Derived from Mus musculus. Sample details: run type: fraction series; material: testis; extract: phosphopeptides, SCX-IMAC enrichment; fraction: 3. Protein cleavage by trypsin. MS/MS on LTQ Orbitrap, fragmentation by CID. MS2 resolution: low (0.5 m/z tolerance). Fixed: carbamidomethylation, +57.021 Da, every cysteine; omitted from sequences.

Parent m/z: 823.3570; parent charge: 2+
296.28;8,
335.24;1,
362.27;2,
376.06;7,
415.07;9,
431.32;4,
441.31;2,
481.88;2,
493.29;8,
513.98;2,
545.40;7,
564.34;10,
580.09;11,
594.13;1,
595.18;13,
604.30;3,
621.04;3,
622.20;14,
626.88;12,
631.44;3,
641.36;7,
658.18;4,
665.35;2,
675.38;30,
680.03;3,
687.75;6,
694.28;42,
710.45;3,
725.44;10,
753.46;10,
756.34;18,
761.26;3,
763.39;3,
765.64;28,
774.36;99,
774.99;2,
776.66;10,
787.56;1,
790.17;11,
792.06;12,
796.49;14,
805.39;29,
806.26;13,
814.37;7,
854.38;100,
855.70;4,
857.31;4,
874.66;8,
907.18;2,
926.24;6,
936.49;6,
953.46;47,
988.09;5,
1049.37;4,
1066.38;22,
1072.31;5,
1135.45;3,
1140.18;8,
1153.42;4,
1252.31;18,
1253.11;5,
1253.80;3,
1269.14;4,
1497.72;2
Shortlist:
#1 T(+79.97)PDWLVTMENGFR | very strong
Chemical formula: C70H105N18O24PS; Error: -0.8 ppm; Backbone bonds with an ion: 7 of 12; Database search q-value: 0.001; Organism: Mus musculus; Observed mass: 1644.699 Da; Stretches of unproven order: T1-D3, N10-R13
Fragment matches: 296.28 -> b(3)-H3PO4 | 376.06 -> b(3)-H2O | 481.88 -> b(4)-H3PO4 | 493.29 -> y(4) | 580.09 -> b(4) | 595.18 -> b(5)-H3PO4 | 604.30 -> y(5)-H2O | 622.20 -> y(5) | 626.88 -> y(10)^2 | 675.38 -> y(11)-H2O^2 or b(5)-H2O | 694.28 -> b(6)-H3PO4 | 753.46 -> y(6) | 774.36 -> precursor-H3PO4^2 | 792.06 -> b(6) | 814.37 -> precursor-H2O^2 | 854.38 -> y(7) | 926.24 -> b(8)-H3PO4 | 953.46 -> y(8) | 1049.37 -> y(9)-NH3 | 1066.38 -> y(9) | 1135.45 -> b(9)-H2O | 1153.42 -> b(9) | 1252.31 -> y(10)